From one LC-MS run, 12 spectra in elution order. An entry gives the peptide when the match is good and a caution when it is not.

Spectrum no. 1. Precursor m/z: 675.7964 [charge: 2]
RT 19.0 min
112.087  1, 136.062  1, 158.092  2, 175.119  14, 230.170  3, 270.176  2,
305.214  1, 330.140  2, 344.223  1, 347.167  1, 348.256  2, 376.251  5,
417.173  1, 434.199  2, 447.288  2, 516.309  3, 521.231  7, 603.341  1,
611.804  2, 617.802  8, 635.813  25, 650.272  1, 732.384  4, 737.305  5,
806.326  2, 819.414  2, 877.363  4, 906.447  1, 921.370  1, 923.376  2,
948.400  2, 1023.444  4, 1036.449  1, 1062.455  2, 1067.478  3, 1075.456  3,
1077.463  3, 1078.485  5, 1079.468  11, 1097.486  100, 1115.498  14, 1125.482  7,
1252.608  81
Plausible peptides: {"(tmtpro)-AAS(ph)SESSGDR": "almost certain, 98%"}
Mods: a TMTpro tag on the N-terminus and phosphorylation on S3
Error: -0.2 ppm
Cleavages seen: 8 of 9
Peak labels: {"y1": 175.119, "y5": 521.231, "y7": 737.305, "b1": 376.251, "y9-98": 877.363, "b5-98": 732.384, "b3-98": 516.309, "b2": 447.288, "y1-17": 158.092, "y8-98": 806.326, "b6-98": 819.414, "y3-17": 330.140, "a1": 348.256, "y4": 434.199, "y4-17": 417.173, "y3": 347.167, "b4-98": 603.341, "b7-98": 906.447, "immonium R-17": 112.087, "cleaved tag": 305.214, "y6": 650.272}

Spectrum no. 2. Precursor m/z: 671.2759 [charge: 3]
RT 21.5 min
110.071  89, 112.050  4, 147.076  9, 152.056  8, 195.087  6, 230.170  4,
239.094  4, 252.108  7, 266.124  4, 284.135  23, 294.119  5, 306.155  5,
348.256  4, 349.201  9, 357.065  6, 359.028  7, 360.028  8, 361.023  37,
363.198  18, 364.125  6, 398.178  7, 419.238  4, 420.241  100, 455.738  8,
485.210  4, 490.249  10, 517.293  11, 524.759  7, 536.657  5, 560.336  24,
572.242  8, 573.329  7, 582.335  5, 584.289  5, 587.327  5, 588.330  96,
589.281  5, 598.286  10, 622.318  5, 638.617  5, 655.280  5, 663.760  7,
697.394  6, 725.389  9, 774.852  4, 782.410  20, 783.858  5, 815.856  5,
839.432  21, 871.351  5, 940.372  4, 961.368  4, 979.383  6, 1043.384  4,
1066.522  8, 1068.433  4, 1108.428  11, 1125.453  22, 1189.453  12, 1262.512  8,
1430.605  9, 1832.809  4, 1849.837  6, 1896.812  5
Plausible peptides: {"(tmtpro)-DPAHGGAS(ph)SEM(ox)SSNHQ": "highly likely, 90%", "(tmtpro)-DPAHGGASS(ph)EM(ox)SSNHQ": "less likely, 10%"}
These differ only in where the modification sits.
Mods: a TMTpro tag on the N-terminus, phosphorylation on S8 and oxidation on M11
Error: -0.2 ppm
Cleavages seen: 12 of 15
Peak labels, assuming the first: {"b1": 420.241, "b3": 588.330, "immonium H": 110.071, "a3": 560.336, "y2": 284.135, "b6": 839.432, "b5": 782.410, "b4^2+": 363.198, "y12-98": 1189.453, "b2": 517.293, "b8-98^2+": 490.249, "b10-98^2+": 598.286, "b4": 725.389, "y1": 147.076, "y5": 572.242, "b7^2+": 455.738, "b9-98": 1066.522, "internal-NH": 252.108, "y13-98^2+": 663.760, "y3": 398.178, "a4": 697.394, "internal-HG": 195.087, "y6-64": 655.280, "internal-PAH": 306.155, "prec-98^3+": 638.617, "y8-64": 871.351, "b14-98^2+": 815.856, "y4": 485.210, "y2-18": 266.124}

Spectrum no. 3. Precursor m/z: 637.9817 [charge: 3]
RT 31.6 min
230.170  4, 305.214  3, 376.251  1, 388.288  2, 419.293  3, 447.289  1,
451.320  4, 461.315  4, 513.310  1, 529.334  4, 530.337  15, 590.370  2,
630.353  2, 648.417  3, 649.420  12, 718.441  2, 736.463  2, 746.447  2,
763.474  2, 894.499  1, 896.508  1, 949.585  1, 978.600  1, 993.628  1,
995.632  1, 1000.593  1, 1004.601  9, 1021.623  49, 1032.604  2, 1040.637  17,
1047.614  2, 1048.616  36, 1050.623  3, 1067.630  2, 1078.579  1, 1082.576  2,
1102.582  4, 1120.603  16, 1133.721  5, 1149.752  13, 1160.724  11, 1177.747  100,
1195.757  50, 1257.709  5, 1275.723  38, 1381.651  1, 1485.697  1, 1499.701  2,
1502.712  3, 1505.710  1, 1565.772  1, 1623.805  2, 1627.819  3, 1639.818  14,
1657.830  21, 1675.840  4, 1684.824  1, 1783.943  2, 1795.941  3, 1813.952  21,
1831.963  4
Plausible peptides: {"(tmtpro)-AAS(ph)SESSGDREK(tmtpro)": "about even, 45%", "(tmtpro)-AASS(ph)ESSGDREK(tmtpro)": "about even, 40%"}
These differ only in where the modification sits.
Peak labels, assuming the first: {"y1": 451.320, "cleaved tag": 305.214, "a2": 419.293, "y7": 1082.576, "y3": 736.463, "b2": 447.289, "b1": 376.251}

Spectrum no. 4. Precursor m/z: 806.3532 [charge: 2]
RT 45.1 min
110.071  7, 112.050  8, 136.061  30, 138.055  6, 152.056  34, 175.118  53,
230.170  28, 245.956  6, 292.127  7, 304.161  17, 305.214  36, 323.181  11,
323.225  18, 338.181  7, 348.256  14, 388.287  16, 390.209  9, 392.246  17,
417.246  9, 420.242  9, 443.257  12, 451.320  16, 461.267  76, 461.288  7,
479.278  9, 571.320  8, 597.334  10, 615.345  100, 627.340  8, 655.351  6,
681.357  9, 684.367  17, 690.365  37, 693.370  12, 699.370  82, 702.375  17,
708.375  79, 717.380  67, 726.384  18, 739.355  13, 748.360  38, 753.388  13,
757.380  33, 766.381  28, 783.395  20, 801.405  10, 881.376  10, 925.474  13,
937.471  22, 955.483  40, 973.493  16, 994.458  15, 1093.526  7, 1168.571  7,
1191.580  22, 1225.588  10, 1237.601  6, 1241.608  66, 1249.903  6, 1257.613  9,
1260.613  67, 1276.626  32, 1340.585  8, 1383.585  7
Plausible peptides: {"(tmtpro)-SS(ph)PSSS(ph)PTLER": "about even, 55%", "(tmtpro)-SS(ph)PSS(ph)SPTLER": "less likely, 25%", "(tmtpro)-SS(ph)PS(ph)SSPTLER": "less likely, 10%"}
These differ only in where the modification sits.
Peak labels, assuming the first: {"y5": 615.345, "b2-98": 461.267, "y1": 175.118, "y9-98": 955.483, "cleaved tag": 305.214, "b1": 392.246, "y2": 304.161, "y6-98": 684.367, "y5-18": 597.334, "y3": 417.246}

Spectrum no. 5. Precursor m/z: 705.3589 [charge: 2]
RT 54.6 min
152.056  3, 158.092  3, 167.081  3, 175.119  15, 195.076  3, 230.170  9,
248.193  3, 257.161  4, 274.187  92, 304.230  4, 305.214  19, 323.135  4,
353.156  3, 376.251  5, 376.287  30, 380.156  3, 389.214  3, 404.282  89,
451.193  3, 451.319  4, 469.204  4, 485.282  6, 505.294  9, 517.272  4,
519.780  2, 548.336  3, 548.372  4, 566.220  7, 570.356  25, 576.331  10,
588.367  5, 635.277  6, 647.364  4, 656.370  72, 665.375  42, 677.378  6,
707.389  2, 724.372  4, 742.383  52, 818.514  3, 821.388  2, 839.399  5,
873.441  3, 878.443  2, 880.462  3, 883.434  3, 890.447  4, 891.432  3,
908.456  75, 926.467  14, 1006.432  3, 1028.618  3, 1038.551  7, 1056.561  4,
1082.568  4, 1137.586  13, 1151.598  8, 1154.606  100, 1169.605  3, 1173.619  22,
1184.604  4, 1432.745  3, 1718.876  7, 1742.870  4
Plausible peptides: {"(tmtpro)-VPS(ph)PQGADVR": "almost certain, 99%"}
Mods: a TMTpro tag on the N-terminus and phosphorylation on S3
Error: -0.3 ppm
Cleavages seen: 6 of 9
Peak labels: {"y2": 274.187, "b1": 404.282, "y9-98": 908.456, "prec-98^2+": 656.370, "y7": 742.383, "a1": 376.287, "b3-98": 570.356, "cleaved tag": 305.214, "y1": 175.119, "b8-98": 1038.551, "y5": 517.272, "y2-17": 257.161, "internal-PQGAD": 469.204, "y7-18": 724.372, "y3": 389.214, "y9": 1006.432, "y1-17": 158.092}

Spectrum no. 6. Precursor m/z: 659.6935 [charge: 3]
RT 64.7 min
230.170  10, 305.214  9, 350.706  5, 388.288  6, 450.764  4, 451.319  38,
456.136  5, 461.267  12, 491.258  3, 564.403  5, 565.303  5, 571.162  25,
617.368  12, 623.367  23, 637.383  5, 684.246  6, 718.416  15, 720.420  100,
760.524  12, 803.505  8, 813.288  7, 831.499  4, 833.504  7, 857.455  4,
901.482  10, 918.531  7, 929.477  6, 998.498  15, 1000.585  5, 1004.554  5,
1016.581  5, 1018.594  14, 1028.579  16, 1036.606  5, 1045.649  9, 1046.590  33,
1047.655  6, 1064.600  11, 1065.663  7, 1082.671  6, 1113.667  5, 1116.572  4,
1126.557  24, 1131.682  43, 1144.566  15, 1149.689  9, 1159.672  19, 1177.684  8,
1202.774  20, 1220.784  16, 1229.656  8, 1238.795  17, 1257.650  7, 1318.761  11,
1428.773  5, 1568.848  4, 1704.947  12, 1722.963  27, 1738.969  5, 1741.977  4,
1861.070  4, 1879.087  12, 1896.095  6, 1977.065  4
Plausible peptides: {"(tmtpro)-RSS(ph)TLSQLPGDK(tmtpro)": "about even, 55%", "(tmtpro)-RS(ph)STLSQLPGDK(tmtpro)": "less likely, 30%", "(tmtpro)-RSST(ph)LSQLPGDK(tmtpro)": "less likely, 15%"}
These differ only in where the modification sits.
Peak labels, assuming the first: {"y4": 720.420, "y1": 451.319, "b7-98": 1046.590, "b7-18": 1126.557, "y3": 623.367, "b8-98": 1159.672, "b4-98": 718.416, "b6-18": 998.498, "b7": 1144.566, "b3-98": 617.368, "a5": 901.482, "cleaved tag": 305.214, "a8": 1229.656, "b8": 1257.650, "b6-98": 918.531, "y5": 833.504, "b5": 929.477, "b11-98": 1428.773, "b5-98": 831.499, "a7": 1116.572, "prec": 1977.065}

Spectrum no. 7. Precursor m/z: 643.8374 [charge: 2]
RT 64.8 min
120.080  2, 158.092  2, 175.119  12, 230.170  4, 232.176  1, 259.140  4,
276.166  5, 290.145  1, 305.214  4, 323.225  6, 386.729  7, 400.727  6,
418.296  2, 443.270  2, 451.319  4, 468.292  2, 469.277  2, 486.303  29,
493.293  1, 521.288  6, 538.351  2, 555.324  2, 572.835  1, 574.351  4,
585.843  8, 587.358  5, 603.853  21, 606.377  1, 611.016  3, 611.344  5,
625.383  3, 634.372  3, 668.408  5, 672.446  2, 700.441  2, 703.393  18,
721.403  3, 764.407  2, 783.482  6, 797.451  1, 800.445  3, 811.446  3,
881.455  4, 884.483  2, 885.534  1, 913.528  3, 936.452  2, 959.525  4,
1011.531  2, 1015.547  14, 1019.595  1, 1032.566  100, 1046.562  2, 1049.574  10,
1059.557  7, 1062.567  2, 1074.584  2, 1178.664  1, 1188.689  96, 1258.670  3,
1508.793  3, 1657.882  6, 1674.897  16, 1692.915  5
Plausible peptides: {"(tmtpro)-SELS(ph)PITR": "almost certain, 99%"}
Mods: a TMTpro tag on the N-terminus and phosphorylation on S4
Error: -0.1 ppm
Cleavages seen: 5 of 7
Peak labels: {"y4": 486.303, "b4-98": 703.393, "y1": 175.119, "b2": 521.288, "y6-98": 668.408, "y2": 276.166, "cleaved tag": 305.214, "y2-17": 259.140, "b6-98": 913.528, "b3": 634.372, "b5-98": 800.445, "y5-98": 555.324, "y4-18": 468.292, "y4-17": 469.277, "y1-17": 158.092, "y7-98": 797.451, "a3": 606.377, "a2": 493.293}

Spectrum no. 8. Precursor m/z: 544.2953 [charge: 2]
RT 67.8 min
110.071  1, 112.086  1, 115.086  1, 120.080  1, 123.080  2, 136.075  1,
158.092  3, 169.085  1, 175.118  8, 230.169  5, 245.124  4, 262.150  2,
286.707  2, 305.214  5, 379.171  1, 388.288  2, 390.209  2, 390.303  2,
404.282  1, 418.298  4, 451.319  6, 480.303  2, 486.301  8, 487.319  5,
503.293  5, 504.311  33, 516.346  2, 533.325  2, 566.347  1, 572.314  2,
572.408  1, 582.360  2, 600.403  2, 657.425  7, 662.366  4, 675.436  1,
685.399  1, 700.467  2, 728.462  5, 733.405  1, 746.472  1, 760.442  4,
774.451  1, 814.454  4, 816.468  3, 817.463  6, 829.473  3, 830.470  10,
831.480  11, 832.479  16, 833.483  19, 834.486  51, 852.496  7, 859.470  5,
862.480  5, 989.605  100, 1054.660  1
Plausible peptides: {"(tmtpro)-LS(ph)LGASR": "highly likely, 90%"}
Mods: a TMTpro tag on the N-terminus and phosphorylation on S2
Error: +0.1 ppm
Cleavages seen: 5 of 6
Peak labels: {"y1": 175.118, "b4-98": 657.425, "y5": 503.293, "b5-98": 728.462, "cleaved tag": 305.214, "b2-98": 487.319, "y2-17": 245.124, "b1": 418.298, "y1-17": 158.092, "y6-98": 572.314, "b3-98": 600.403, "y4": 390.209, "y2": 262.150, "a1": 390.303, "immonium R-17": 112.086}

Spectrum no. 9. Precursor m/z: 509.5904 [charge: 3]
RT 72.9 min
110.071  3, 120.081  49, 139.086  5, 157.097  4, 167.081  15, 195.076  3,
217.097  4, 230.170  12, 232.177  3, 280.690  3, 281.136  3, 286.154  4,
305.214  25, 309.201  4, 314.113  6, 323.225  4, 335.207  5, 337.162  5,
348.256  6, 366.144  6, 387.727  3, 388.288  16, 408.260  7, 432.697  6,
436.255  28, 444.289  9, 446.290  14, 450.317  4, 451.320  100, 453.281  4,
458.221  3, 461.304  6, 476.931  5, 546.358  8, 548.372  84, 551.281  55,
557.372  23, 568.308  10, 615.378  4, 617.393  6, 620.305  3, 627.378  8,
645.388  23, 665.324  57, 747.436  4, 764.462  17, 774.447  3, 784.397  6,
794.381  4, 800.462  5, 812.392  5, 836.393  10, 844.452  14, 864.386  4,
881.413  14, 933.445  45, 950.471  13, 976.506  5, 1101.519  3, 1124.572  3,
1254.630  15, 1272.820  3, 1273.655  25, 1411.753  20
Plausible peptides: {"(tmtpro)-MDNFS(ph)PK(tmtpro)": "almost certain, 99%"}
Mods: a TMTpro tag on the N-terminus, phosphorylation on S5 and a TMTpro tag on K7
Error: -0.2 ppm
Cleavages seen: 6 of 6
Peak labels: {"y1": 451.320, "y2": 548.372, "b3": 665.324, "b2": 551.281, "immonium F": 120.081, "b1": 436.255, "cleaved tag": 305.214, "y4-98": 764.462, "b5-98": 881.413, "a1": 408.260, "y3-98": 617.393, "a4": 784.397, "prec-98^3+": 476.931, "b4": 812.392, "b4-18": 794.381, "y3-98^2+": 309.201}

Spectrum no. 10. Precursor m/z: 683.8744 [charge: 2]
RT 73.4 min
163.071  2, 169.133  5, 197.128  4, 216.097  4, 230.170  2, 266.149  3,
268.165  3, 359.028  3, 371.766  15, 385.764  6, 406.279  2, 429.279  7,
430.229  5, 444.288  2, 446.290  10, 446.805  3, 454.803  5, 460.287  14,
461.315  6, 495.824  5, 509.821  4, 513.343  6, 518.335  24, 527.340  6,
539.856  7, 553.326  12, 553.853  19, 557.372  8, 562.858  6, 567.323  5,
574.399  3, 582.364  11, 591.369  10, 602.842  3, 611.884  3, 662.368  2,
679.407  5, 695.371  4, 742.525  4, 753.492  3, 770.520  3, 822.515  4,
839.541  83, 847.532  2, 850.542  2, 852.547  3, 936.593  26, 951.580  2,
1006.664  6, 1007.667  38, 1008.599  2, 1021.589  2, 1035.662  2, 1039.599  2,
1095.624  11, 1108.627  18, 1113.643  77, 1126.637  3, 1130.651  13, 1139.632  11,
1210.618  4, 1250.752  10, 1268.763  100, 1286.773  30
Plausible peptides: {"(tmtpro)-RLPVS(ph)PVAGS": "almost certain, 99%"}
Mods: a TMTpro tag on the N-terminus and phosphorylation on S5
Error: +0.0 ppm
Cleavages seen: 6 of 9
Peak labels: {"b5-98": 839.541, "b6-98": 936.593, "b7-98^2+": 518.335, "b8-98^2+": 553.853, "b9-98^2+": 582.364, "b2-17": 557.372, "b1": 461.315, "b7^2+": 567.323, "y5": 430.229, "a4": 742.525, "y8-98": 695.371, "y3-18": 216.097, "b4": 770.520, "b2": 574.399, "b8^2+": 602.842, "b4-17": 753.492, "internal-PVA": 268.165, "b7-98": 1035.662, "y2": 163.071}

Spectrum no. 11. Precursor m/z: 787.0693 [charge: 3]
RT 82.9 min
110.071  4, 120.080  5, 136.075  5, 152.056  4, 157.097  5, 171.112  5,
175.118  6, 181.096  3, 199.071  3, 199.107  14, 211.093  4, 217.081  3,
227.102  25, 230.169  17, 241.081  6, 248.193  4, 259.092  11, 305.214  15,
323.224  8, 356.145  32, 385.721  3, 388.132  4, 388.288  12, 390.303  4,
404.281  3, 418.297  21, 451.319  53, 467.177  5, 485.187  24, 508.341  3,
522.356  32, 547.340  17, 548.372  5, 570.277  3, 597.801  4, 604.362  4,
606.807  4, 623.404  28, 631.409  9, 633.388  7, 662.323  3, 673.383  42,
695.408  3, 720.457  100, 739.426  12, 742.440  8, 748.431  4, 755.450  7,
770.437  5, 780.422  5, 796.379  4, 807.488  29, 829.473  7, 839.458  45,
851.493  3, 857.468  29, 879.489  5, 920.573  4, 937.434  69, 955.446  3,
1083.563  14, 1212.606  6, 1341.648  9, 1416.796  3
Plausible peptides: {"(tmtpro)-LEGS(ph)PSPEEELSPTAK(tmtpro)": "almost certain, 99%"}
Mods: a TMTpro tag on the N-terminus, phosphorylation on S4 and a TMTpro tag on K16
Error: +0.3 ppm
Cleavages seen: 10 of 15
Peak labels: {"y4": 720.457, "b6-18": 937.434, "y1": 451.319, "b4-98": 673.383, "internal-PEE": 356.145, "y2": 522.356, "b6-98": 857.468, "y5": 807.488, "y3": 623.404, "internal-PE": 227.102, "internal-PEEE": 485.187, "b1": 418.297, "b2": 547.340, "cleaved tag": 305.214, "internal-PT": 199.107, "b8-98": 1083.563, "internal-EE": 259.092, "b10-98": 1341.648, "b9-98": 1212.606, "internal-EE-18": 241.081, "internal-PT-28": 171.112, "b5-98": 770.437, "y6": 920.573, "internal-EEE": 388.132, "a1": 390.303, "b3": 604.362, "internal-PT-18": 181.096, "b6": 955.446}

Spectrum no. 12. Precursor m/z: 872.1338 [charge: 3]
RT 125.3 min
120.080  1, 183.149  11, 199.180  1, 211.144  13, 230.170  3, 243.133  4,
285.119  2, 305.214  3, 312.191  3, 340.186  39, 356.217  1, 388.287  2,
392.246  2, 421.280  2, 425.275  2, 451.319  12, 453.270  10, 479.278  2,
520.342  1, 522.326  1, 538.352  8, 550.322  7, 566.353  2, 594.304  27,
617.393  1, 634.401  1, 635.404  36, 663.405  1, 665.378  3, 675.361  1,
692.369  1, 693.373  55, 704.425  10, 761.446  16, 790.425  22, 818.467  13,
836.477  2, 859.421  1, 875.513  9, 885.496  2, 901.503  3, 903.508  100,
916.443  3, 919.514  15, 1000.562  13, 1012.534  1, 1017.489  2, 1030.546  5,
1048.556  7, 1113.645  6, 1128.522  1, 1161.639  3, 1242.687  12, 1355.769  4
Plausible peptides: {"(tmtpro)-SSDVPLPLELLETGGS(ph)PSK(tmtpro)": "almost certain, 99%"}
Mods: a TMTpro tag on the N-terminus, phosphorylation on S16 and a TMTpro tag on K19
Error: -0.1 ppm
Cleavages seen: 16 of 18
Peak labels: {"b6": 903.508, "b4": 693.373, "internal-PLE": 340.186, "y3": 635.404, "b3": 594.304, "b5": 790.425, "y5-98": 761.446, "y7-98": 919.514, "internal-PL": 211.144, "y6-98": 818.467, "b7": 1000.562, "b9": 1242.687, "y1": 451.319, "internal-PL-28": 183.149, "internal-LPLE": 453.270, "y4-98": 704.425, "a6": 875.513, "y2": 538.352, "y8-98": 1048.556, "internal-PLPLE": 550.322, "b8": 1113.645, "internal-LE": 243.133, "b10": 1355.769, "y6": 916.443, "cleaved tag": 305.214, "a4": 665.378, "y9-98": 1161.639, "b6-18": 885.496, "internal-PLPL": 421.280, "internal-PLELL": 566.353, "b1": 392.246, "y7": 1017.489, "b2": 479.278, "internal-PLPLEL": 663.405, "y3-18": 617.393, "y2-18": 520.342, "internal-LEL": 356.217, "b4-18": 675.361, "y8-18": 1128.522, "y5": 859.421}

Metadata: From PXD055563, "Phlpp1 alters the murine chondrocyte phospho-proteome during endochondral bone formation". The sample was obtained from Mus musculus. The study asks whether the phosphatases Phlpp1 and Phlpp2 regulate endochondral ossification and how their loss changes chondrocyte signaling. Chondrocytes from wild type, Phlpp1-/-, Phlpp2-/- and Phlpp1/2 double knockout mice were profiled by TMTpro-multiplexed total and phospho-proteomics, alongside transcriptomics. The sample: material: chondrocytes; extract: phosphopeptide enriched (Fe-NTA); fraction: 12. Protease used: trypsin. The spectra were recorded on Orbitrap Fusion Lumos.